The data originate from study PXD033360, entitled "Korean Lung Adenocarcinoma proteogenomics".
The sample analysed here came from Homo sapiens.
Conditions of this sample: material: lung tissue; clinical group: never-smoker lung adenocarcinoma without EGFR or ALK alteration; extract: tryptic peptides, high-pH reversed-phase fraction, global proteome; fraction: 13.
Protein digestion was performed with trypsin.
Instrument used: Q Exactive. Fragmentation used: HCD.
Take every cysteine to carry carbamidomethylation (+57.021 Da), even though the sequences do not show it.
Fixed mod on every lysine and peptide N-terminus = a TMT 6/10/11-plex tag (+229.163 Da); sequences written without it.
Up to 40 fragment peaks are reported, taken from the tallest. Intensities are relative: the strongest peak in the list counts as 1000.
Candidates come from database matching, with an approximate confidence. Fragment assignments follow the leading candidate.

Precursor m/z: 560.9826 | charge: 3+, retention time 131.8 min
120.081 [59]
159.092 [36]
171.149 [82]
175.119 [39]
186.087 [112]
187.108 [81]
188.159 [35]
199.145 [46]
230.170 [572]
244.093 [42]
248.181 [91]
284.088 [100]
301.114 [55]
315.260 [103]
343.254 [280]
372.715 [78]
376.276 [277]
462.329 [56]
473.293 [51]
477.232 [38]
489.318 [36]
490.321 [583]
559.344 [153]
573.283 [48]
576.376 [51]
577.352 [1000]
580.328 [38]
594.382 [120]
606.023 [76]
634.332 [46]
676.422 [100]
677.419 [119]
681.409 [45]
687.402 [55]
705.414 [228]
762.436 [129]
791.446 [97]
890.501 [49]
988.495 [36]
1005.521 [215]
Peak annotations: 120.08 imm. F, 186.09 internal QG, 187.11 internal VS, 230.17 intact tag, 244.09 internal QD, 301.11 internal GQD, 315.26 a1, 343.25 b1, 376.28 y1, 462.33 a2, 473.29 y2-NH3, 490.32 b2, 559.34 b3-H2O, 577.35 b3, 676.42 y4, 677.42 a4, 687.40 b4-H2O, 705.41 b4, 762.44 b5, 791.45 y5, 890.50 b6, 988.50 b7-NH3, 1005.52 b7
Top hit: LFSQGQDVSNK
How sure: firm, 99%
Runners-up: n/a
Modifications: only the fixed ones; Chemical formula: C68[13C]8H123N17[15N]2O23; Calculated monoisotopic mass: 1679.9248 Da; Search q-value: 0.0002; Protein's organism: Homo sapiens; Stretches of unproven order: V8-N10